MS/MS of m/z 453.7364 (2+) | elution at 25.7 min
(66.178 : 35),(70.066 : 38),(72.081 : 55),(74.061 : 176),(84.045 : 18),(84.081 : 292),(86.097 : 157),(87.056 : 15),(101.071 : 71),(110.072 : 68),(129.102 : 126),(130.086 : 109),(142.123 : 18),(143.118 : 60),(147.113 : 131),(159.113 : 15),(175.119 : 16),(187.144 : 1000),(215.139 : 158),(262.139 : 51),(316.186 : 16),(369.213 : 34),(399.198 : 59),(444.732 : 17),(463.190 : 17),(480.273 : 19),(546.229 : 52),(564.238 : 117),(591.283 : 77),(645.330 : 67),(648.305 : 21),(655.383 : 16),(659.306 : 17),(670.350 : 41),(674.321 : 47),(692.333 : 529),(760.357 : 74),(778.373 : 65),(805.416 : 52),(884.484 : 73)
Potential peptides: unassigned

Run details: The sample analysed here came from Saccharomyces cerevisiae. Sample conditions: material: whole cell lysate, affinity pulldown eluate; medium: YPD; time: mid-exponential phase. The peptides come from proteins digested with trypsin. The data come from Q Exactive.